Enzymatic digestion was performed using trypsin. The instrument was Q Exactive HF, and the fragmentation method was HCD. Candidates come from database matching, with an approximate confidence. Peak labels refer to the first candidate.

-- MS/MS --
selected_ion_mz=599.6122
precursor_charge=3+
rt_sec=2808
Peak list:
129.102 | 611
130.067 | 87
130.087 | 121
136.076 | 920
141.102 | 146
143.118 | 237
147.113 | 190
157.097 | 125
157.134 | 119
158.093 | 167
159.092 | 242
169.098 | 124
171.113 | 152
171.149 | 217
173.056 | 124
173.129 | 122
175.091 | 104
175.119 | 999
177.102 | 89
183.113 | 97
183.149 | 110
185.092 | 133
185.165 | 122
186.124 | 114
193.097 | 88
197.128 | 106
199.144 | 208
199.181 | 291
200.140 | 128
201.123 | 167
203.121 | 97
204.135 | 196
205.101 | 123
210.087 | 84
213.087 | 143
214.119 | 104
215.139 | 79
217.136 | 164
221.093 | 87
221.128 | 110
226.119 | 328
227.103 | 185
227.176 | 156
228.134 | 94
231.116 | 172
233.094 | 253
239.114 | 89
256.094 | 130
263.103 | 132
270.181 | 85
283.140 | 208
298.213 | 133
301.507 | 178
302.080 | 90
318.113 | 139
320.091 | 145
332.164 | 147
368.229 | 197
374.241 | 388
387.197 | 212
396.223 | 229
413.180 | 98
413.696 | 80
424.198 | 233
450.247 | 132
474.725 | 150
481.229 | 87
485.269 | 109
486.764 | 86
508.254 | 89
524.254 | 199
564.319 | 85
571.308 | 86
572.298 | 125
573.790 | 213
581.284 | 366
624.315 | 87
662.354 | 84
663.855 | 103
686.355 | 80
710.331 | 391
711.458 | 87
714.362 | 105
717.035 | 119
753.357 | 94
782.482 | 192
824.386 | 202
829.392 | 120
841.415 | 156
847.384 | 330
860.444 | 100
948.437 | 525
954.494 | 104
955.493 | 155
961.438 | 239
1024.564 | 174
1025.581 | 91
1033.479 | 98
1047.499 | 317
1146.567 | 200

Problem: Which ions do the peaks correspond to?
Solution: y1 (175.119), y8 (948.437), y6 (710.331), y5 (581.284), y7 (847.384), y9 (1047.499), y7(2+) (424.198), y10(2+) (573.790), y10 (1146.567), y9(2+) (524.254), y1-NH3 (158.093), y8(2+) (474.725), internal-TMV (332.164), b3 (320.091), internal-EMG (318.113), internal-VVV (298.213), y4 (450.247), b3-CH4SO (256.094), b2 (173.056), b3-H2O (302.080)

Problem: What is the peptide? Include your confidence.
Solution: DGM(+15.99)TMVVVTHEMGFAR - high